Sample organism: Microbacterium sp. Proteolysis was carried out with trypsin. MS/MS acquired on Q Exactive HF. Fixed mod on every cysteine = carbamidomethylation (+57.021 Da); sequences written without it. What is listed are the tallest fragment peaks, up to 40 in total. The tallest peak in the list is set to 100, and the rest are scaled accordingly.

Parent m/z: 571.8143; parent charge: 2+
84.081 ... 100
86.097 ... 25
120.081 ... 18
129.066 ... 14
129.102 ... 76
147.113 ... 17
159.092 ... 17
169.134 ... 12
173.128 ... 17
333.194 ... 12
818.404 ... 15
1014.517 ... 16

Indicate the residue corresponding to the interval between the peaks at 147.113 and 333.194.
Delta = 186.081; match: tryptophan (W) (residue mass 186.079).

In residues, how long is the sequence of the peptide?
Its length is 9 residues.

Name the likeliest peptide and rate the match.
KPVAPWMWK
Estimated probability: 99%

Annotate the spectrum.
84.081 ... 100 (imm K-NH3)
86.097 ... 25 (unassigned)
120.081 ... 18 (unassigned)
129.066 ... 14 (unassigned)
129.102 ... 76 (y1-H2O)
147.113 ... 17 (y1)
159.092 ... 17 (imm W)
169.134 ... 12 (unassigned)
173.128 ... 17 (unassigned)
333.194 ... 12 (y2)
818.404 ... 15 (y6)
1014.517 ... 16 (y8)

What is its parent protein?
Cytochrome ubiquinol oxidase subunit I (cydA, A0A4Y4B8E0, Microbacterium maritypicum), residues 367 to 375 (not unique: other genes encoding it, 1).

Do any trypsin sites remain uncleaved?
No missed cleavages.

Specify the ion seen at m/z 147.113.
Peak at m/z 147.113, assigned y1: the last residue (K), charge 1+.

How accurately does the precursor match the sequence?
The deviation from the calculated m/z of 571.8126 is +3.0 ppm.